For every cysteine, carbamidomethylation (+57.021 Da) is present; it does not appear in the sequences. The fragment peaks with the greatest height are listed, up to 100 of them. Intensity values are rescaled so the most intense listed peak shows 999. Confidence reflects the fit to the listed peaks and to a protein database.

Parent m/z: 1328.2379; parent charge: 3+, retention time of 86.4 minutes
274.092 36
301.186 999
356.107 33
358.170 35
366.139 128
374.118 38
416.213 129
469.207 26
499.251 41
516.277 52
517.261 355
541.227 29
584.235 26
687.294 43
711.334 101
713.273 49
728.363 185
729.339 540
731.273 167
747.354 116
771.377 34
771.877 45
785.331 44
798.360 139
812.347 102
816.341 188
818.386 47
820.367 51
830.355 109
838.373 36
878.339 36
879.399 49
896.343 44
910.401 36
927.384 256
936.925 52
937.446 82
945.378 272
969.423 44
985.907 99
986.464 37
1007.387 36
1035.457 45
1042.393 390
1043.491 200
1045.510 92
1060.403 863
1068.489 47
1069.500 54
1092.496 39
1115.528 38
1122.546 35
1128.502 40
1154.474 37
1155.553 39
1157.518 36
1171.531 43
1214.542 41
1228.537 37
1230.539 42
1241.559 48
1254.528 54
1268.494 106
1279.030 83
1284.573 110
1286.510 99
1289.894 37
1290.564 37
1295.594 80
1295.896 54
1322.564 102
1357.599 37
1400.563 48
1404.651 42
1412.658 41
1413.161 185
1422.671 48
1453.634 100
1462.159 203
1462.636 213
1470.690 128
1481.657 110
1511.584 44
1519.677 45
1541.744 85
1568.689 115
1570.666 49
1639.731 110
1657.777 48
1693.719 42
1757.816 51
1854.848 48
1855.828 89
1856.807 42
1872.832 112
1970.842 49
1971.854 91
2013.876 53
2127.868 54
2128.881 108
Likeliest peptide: EDEKGGDVDDPENQNSALVDT(ph)DASGGLTKESPDTN(deam)GPK
Probability correct: 90%
Monoisotopic mass: 3981.6760 Da; Precursor mass error: +4.0 ppm; Bonds covered: 14 of 37; Order taken from the database: E1-E3, K4-D7, P11-E12, Q14-L18, T21-S31, P32-D33, G36-K38
Identified fragments:
301.19: y3
356.11: b3-H2O
358.17: int. KGGD
366.14: b7++
374.12: b3
416.21: y4
469.21: int. PENQ
499.25: y5-H2O
517.26: y5
541.23: b5-H2O
711.33: y7-H2O
713.27: b7-H2O
729.34: y7
731.27: b7
771.38: y16-H2O++
771.88: y16-NH3++
798.36: y8-H2O
812.35: b8-H2O
830.36: b8
879.40: y18-H3PO4++
927.38: b9-H2O
936.93: y19-H3PO4++
945.38: b9
985.91: y19++
986.46: y20-H3PO4++
1035.46: y20++
1042.39: b10-H2O
1060.40: b10
1157.52: y11-NH3
1268.49: b12-H2O
1286.51: b12
1295.59: precursor-H3PO4+++
1322.56: precursor-NH3+++
1400.56: b13
1413.16: y28-H3PO4++
1453.63: y28-NH3++
1462.16: y28++
1470.69: y15-H2O
1511.58: b14-NH3
1519.68: y29++
1541.74: y16-H2O
1568.69: y30-NH3++
1657.78: y17-NH3
1757.82: y18-H3PO4
1855.83: y18
1872.83: y19-H3PO4
1970.84: y19
1971.85: y19 13C
2127.87: b20
2128.88: b20 13C

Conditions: Species listed for the study: Macaca mulatta and Rattus norvegicus. Experimental condition: material: dorsolateral prefrontal cortex; time: 19.5 years of age; age group: aged, low tau phosphorylation; extract: heat-stable fraction, TiO2 phosphopeptide enrichment. The sample was digested using trypsin. The experiment used Q Exactive as its mass spectrometer.